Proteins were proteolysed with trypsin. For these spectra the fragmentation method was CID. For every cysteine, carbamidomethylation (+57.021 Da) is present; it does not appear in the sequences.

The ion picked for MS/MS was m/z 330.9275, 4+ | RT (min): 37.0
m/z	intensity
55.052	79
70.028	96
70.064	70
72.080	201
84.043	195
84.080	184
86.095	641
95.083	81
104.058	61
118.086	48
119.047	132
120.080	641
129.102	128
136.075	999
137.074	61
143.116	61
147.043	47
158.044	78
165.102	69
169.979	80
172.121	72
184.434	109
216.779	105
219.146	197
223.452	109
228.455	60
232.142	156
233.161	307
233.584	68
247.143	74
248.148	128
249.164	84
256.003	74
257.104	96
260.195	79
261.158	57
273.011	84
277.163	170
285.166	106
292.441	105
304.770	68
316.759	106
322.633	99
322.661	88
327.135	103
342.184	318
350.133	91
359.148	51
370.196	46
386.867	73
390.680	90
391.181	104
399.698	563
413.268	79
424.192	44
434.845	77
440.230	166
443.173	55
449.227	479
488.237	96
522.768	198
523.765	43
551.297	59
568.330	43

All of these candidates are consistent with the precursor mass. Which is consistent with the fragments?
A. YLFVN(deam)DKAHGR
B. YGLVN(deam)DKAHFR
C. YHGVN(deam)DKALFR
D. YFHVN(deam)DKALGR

A fits best.

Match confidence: strong, 85%
Annotation:
232.142: y2
440.230: y4
568.330: y5
342.184: y6++
228.455: y6+++
399.698: y7++
449.227: y8++
522.768: y9++
551.297: y5-NH3
391.181: y7-NH3++
249.164: a2
247.143: FV internal
261.158: LF internal
72.080: immonium V
84.080: immonium K-NH3
86.095: immonium L/I
120.080: immonium F
136.075: immonium Y